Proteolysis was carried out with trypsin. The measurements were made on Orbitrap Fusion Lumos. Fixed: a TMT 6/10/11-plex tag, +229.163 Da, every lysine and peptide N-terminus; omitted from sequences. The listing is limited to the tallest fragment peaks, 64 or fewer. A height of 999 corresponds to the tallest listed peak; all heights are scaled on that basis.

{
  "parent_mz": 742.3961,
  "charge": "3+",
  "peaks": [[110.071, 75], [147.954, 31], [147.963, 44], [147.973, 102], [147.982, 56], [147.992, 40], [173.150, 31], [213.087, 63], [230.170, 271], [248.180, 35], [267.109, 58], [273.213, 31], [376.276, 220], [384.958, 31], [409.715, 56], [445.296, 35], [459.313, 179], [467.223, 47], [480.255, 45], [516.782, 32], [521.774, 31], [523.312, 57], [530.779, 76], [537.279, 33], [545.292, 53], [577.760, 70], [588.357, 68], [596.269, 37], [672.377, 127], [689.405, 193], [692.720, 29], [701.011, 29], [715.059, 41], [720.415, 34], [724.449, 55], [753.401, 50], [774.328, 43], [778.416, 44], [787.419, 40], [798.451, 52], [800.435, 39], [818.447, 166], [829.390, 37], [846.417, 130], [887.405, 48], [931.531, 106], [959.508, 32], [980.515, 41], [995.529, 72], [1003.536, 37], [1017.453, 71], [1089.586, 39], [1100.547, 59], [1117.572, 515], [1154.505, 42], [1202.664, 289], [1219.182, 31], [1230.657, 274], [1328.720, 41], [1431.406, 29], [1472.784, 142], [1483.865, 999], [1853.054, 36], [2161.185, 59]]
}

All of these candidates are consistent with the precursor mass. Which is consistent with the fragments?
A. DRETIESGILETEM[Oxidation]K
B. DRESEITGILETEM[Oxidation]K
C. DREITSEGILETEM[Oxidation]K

Option B.

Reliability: high
Matched peaks:
230.170 intact tag
376.276 y1+
459.313 y2-CH4SO+
480.255 b6++
521.774 b7-H2O++
523.312 y2+
530.779 b7++
588.357 y3-CH4SO+
672.377 b10++
689.405 y4-CH4SO+
753.401 y4+
778.416 b12-H2O++
787.419 b12++
818.447 y5-CH4SO+
829.390 b5-NH3+
846.417 b5+
931.531 y6-CH4SO+
959.508 b6+
995.529 y6+
1100.547 b8-NH3+
1117.572 b8+
1202.664 a9+
1230.657 b9+
1472.784 b11+